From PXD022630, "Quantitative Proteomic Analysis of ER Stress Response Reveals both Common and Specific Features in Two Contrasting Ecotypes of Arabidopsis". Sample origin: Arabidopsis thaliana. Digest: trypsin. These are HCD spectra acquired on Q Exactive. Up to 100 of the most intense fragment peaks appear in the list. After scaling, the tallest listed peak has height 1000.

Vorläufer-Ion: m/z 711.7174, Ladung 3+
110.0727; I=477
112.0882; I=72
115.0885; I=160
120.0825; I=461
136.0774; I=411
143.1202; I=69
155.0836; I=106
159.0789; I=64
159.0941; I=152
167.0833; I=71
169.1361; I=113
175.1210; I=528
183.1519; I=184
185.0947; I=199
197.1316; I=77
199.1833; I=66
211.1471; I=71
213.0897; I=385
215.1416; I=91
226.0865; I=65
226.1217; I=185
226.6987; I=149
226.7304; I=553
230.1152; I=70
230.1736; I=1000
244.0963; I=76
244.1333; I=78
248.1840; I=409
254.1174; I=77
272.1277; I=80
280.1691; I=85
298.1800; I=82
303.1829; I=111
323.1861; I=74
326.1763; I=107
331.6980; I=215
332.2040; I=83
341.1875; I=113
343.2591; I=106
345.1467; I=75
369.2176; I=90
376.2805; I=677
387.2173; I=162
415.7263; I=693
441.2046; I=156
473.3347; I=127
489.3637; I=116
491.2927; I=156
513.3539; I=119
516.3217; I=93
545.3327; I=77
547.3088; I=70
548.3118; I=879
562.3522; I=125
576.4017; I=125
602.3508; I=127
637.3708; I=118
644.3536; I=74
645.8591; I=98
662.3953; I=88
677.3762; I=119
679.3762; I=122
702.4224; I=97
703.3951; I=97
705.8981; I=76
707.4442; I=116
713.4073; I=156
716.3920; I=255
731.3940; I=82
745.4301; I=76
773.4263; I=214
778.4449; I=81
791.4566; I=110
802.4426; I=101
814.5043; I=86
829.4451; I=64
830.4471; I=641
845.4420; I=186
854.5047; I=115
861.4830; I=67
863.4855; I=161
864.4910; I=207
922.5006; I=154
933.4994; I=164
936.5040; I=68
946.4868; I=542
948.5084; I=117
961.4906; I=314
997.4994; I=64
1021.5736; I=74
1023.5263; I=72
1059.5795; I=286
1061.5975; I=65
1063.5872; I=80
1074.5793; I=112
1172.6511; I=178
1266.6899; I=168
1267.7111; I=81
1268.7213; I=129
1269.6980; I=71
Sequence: [TMT6plex]-GFGGPQGMLITENWIQR
Posterior probability: 0.99
Modified residues: a TMT 6/10/11-plex tag on the N-terminus; Monoisotopic mass: 2132.1040 Da; Precursor mass error: +12.4 ppm; Matched intensity: 37%; Backbone bonds with an ion: 12 of 16; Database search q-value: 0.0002; Order taken from the database: G1-G3, P5-Q6, W14-I15
Peak annotations: 175.1210 -> y_1, 303.1829 -> y_2, 602.3508 -> y_4, 716.3920 -> y_5, 845.4420 -> y_6, 946.4868 -> y_7, 1059.5795 -> y_8, 1172.6511 -> y_9, 491.2927 -> b_3, 548.3118 -> b_4, 773.4263 -> b_6, 830.4471 -> b_7, 961.4906 -> b_8, 1074.5793 -> b_9, 745.4301 -> a_6, 802.4426 -> a_7, 933.4994 -> a_8, 345.1467 -> int(TEN), 112.0882 -> Imm-R-NH3, 120.0825 -> Imm-F, 159.0941 -> Imm-W, 230.1736 -> intact tag